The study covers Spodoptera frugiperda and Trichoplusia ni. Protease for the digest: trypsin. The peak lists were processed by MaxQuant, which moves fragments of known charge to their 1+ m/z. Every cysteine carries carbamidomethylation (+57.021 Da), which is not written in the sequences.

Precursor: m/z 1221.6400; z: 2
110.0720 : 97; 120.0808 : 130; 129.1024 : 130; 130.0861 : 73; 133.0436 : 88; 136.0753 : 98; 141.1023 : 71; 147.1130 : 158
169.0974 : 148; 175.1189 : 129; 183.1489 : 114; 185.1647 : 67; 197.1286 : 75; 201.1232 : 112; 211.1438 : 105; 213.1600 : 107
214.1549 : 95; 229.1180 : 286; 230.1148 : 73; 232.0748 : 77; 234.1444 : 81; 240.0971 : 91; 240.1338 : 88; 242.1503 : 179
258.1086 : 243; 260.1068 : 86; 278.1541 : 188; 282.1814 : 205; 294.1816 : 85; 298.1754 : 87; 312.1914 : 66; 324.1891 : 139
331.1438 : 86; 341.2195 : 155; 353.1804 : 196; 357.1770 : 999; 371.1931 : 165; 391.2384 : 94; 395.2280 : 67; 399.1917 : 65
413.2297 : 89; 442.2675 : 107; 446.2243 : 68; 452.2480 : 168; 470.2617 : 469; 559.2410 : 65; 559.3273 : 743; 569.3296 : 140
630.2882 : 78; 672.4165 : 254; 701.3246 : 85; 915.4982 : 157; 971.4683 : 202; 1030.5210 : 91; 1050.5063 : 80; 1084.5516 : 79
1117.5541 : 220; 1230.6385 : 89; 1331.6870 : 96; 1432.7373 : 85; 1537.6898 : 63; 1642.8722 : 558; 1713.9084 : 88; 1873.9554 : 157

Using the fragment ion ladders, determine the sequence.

The precursor ion at m/z 1221.6400 carries charge 2+, so its neutral mass is 2441.265 Da.

The y series goes from the C-terminus, and its starting value is water plus a proton (19.018):
y1 147.1130: +128.0952 = K
y2 278.1541: +131.0411 = M
y3 391.2384: +113.0843 = L/I
y5 559.3273: +168.0889 = possibly A + P (order not shown)
y6 672.4165: +113.0892 = L/I
y8 915.4982: +243.0817 = possibly D + Q, or E + N, or G + W (order not shown)
y9 1030.5210: +115.0228 = D
y10 1117.5541: +87.0331 = S
y11 1230.6385: +113.0844 = L/I
y12 1331.6870: +101.0485 = T
y13 1432.7373: +101.0503 = T
y15 1642.8722: +210.1349 = possibly L/I + P (order not shown)
y16 1713.9084: +71.0362 = A
y17 1873.9554: +160.0470 = C(+57.02)
The gap from the last y ion to the whole peptide (MH+) is 568.32, which corresponds to an open gap

From a start of one proton (1.007), the b ions read from the N-terminal end:
b2 229.1180: +228.1107 = possibly D + L/I, or E + V, or M + P (order not shown)
b3 357.1770: +128.0590 = Q
b4 470.2617: +113.0847 = L/I
b5 569.3296: +99.0679 = V

From these steps alone: <gap 228.1107>QLVCA<gap 210.1349>TTLSD<gap 243.0817>L<gap 168.0889>LMK. Any L could be I.

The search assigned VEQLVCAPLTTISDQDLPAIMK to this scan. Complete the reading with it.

VE accounts for the 228.1107 gap (calc. 228.111).
PL accounts for the 210.1349 gap (calc. 210.137).
QD accounts for the 243.0817 gap (calc. 243.086).
PA accounts for the 168.0889 gap (calc. 168.090).
Total: 2441.255 Da calculated, 2441.265 Da from the precursor.

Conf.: almost certain, 99%
Matched peaks: {"y1-18": 129.1024, "y1-17": 130.0861, "immonium C(cam)": 133.0436, "internal AP-28": 141.1023, "y1": 147.1130, "internal AP": 169.0974, "internal PL-28": 183.1489, "internal LV-28": 185.1647, "a2": 201.1232, "internal PL": 211.1438, "internal LV": 213.1600, "internal QL-28": 214.1549, "b2": 229.1180, "internal EQ-28": 230.1148, "internal CA": 232.0748, "internal EQ-18": 240.0971, "internal QL": 242.1503, "internal EQ": 258.1086, "internal VC": 260.1068, "y2": 278.1541, "internal APL": 282.1814, "internal PLT-18": 294.1816, "internal PLT": 312.1914, "internal VCA": 331.1438, "internal QLV": 341.2195, "internal EQL-18": 353.1804, "b3": 357.1770, "internal EQL": 371.1931, "y3": 391.2384, "a4": 442.2675, "b4-18": 452.2480, "b4": 470.2617, "y5": 559.3273, "b5": 569.3296, "y6": 672.4165, "y8": 915.4982, "y9": 1030.5210, "y10": 1117.5541, "y11": 1230.6385, "y12": 1331.6870, "y13": 1432.7373, "y15": 1642.8722, "y16": 1713.9084, "y17": 1873.9554}